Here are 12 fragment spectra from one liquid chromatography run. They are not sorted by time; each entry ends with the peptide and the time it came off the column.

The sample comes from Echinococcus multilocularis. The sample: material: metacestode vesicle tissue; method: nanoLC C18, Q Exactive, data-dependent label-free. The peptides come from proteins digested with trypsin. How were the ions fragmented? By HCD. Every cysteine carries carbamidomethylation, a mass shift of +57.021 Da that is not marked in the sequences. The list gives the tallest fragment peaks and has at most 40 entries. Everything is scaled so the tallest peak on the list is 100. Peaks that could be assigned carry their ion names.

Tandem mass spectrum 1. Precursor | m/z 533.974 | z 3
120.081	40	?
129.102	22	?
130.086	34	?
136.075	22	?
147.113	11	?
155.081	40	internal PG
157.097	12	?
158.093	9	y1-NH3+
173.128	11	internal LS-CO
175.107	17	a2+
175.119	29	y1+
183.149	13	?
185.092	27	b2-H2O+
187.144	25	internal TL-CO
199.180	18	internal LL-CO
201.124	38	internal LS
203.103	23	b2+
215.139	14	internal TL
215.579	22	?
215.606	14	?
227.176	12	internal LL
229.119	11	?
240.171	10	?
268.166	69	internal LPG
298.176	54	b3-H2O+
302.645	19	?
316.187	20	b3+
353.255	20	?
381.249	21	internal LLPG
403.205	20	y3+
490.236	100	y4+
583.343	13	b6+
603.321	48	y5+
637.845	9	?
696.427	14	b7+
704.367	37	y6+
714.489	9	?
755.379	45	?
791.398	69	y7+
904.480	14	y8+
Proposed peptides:
#1 TTLLPGLLSTLSNNR, probability 99%
Retention time: 44.0 min

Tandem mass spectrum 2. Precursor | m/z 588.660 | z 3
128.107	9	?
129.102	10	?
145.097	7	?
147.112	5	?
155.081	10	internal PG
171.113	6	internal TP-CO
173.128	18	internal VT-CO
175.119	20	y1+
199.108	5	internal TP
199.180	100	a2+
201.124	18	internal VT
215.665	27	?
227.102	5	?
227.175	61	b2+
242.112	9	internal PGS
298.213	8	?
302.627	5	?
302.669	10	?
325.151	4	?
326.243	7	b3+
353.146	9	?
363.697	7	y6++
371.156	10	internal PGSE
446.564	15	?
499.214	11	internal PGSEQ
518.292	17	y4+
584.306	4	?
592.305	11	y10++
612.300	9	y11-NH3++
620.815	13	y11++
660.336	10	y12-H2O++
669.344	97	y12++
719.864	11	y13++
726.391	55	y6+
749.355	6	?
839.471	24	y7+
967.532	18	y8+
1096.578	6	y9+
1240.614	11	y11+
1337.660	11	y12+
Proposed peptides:
#1 LIVTPGSEQIHATIER, probability 99%
Retention time: 28.7 min

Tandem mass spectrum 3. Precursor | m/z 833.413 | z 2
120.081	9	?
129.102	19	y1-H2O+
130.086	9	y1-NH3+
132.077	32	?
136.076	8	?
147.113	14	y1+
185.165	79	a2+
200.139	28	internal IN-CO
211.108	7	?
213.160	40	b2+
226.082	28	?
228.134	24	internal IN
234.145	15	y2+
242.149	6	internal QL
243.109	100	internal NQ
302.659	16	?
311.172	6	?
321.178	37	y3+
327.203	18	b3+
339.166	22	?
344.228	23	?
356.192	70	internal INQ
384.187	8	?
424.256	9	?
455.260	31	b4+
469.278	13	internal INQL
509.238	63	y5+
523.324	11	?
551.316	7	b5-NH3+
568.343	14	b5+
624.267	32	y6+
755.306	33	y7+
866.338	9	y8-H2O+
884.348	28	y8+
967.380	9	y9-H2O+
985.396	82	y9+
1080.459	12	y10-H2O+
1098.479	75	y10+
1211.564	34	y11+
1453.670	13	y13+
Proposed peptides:
#1 VINQLLTEMDGMSSK, probability 99%
Retention time: 37.4 min

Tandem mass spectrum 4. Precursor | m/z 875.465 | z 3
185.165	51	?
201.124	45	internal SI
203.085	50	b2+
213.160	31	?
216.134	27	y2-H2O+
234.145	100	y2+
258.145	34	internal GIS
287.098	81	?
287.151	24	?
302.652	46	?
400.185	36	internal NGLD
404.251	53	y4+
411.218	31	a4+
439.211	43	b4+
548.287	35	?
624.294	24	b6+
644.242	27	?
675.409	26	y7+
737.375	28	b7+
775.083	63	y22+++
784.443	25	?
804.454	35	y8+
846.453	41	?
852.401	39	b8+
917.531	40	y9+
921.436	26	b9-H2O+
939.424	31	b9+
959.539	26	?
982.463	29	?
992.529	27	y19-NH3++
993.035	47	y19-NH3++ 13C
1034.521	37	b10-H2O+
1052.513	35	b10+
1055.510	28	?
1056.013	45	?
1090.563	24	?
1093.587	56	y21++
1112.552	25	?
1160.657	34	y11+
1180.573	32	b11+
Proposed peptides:
#1 MAVHGQLDSIQNGLDKLESALGISK, probability 99%
Retention time: 45.9 min

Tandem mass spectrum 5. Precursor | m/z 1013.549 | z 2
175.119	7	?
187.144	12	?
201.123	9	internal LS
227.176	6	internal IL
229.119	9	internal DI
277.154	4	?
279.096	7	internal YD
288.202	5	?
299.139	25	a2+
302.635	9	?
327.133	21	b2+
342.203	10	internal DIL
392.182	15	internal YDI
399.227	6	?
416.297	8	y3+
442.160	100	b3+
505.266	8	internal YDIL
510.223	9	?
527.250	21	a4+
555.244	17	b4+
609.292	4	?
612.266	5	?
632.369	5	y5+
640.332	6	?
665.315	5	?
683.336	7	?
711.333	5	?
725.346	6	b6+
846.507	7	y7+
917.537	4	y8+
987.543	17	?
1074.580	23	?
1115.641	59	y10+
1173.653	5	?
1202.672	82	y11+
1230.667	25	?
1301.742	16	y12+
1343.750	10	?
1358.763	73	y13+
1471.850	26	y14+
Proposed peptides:
#1 YYDILGVSPTATLSEIRK, probability 99%
Retention time: 39.6 min

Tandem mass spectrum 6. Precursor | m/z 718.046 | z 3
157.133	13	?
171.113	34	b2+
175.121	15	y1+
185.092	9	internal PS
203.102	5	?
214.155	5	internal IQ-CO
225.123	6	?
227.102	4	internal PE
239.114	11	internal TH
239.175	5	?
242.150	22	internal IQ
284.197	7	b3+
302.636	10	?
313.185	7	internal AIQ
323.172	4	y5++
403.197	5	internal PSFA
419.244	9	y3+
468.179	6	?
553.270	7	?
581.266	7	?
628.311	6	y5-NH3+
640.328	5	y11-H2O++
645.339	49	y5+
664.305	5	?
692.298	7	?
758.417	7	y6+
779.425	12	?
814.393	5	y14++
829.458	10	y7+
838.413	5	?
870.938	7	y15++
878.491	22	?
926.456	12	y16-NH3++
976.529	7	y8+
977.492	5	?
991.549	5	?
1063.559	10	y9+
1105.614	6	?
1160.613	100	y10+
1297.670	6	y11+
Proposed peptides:
#1 VAIQLNDTHPSFAIPELMR, probability 99%
Retention time: 41.0 min

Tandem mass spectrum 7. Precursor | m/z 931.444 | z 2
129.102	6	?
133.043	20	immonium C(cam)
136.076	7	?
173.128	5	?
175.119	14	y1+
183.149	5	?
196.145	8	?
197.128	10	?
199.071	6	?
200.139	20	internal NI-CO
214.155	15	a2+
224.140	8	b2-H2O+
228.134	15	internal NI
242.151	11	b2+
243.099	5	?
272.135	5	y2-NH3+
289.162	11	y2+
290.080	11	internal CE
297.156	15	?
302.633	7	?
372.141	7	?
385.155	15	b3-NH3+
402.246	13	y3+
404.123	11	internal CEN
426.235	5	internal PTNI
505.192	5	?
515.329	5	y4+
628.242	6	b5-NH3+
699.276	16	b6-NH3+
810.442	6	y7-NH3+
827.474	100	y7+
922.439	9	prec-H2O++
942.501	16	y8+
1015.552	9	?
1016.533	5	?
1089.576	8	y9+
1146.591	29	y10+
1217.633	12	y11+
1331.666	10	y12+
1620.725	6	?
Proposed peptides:
#1 QLCENAGFDPTNILNR, probability 99%
Retention time: 36.1 min

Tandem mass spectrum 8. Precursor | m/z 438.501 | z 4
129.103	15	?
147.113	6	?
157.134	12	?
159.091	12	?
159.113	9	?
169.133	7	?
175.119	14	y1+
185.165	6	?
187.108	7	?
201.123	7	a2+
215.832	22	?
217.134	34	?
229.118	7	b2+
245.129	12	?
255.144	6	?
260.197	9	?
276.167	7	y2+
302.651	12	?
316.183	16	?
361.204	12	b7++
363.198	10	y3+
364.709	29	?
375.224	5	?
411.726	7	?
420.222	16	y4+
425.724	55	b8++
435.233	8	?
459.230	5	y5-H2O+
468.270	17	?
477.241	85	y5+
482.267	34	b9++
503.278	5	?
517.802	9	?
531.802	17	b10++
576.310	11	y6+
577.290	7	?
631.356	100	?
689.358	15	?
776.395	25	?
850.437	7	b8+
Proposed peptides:
#1 LDKGAVHEIVLVGGSTR, probability 99%
Retention time: 26.9 min

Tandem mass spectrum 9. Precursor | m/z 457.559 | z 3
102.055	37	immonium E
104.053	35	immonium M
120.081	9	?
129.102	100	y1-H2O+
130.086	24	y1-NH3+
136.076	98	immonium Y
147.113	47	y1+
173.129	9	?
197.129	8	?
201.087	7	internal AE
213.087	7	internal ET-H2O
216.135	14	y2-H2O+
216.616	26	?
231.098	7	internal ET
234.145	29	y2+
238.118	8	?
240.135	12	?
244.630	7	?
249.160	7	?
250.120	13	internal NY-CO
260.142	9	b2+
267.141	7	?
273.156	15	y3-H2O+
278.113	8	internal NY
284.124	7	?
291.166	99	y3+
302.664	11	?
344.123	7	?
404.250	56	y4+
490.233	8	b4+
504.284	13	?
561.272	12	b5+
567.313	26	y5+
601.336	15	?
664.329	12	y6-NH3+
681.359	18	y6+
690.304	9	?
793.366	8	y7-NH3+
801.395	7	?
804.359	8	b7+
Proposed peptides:
#1 MKETAENYLGSK, probability 99%
Retention time: 19.2 min

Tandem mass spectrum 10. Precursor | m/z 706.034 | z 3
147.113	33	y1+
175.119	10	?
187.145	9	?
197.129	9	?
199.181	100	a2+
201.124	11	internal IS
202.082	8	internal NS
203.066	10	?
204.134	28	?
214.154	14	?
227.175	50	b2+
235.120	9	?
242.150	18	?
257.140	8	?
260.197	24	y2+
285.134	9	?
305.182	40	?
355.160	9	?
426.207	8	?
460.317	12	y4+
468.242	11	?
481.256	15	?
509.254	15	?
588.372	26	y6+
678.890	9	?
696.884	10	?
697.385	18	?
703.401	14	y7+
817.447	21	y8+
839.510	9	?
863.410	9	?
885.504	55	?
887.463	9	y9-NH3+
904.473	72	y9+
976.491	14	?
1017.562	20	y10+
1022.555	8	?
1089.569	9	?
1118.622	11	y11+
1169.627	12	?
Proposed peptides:
#1 LILDNNNNSTISNDGATVLK, probability 99%
Retention time: 31.8 min

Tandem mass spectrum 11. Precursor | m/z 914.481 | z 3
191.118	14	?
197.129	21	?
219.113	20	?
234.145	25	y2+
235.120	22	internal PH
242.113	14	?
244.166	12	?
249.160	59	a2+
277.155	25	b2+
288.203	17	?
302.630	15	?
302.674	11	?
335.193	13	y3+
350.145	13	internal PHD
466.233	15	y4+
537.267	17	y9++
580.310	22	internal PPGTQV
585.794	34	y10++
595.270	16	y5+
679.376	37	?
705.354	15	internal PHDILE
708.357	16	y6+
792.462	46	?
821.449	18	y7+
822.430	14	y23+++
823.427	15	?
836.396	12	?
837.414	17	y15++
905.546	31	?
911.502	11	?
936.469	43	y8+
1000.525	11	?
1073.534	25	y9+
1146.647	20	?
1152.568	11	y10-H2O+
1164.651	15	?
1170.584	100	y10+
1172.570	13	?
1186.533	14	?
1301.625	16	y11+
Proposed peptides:
#1 YLPPGTQVVLLSATMPHDILEMTSK, probability 99%
Retention time: 48.8 min

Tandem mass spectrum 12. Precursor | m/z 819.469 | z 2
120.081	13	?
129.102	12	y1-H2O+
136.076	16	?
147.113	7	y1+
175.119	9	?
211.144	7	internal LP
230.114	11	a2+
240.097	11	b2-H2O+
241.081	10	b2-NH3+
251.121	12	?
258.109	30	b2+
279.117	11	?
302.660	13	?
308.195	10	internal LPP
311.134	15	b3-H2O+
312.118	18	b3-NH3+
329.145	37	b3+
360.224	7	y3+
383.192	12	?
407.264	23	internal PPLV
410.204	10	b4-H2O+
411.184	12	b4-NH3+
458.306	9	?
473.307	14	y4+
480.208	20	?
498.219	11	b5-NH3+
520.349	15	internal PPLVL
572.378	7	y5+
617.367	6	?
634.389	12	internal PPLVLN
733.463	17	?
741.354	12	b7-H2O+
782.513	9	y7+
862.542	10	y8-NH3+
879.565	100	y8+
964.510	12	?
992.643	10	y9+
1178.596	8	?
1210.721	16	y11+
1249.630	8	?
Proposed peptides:
#1 QEAVSMLPPLVLNVK, probability 99%
Retention time: 43.3 min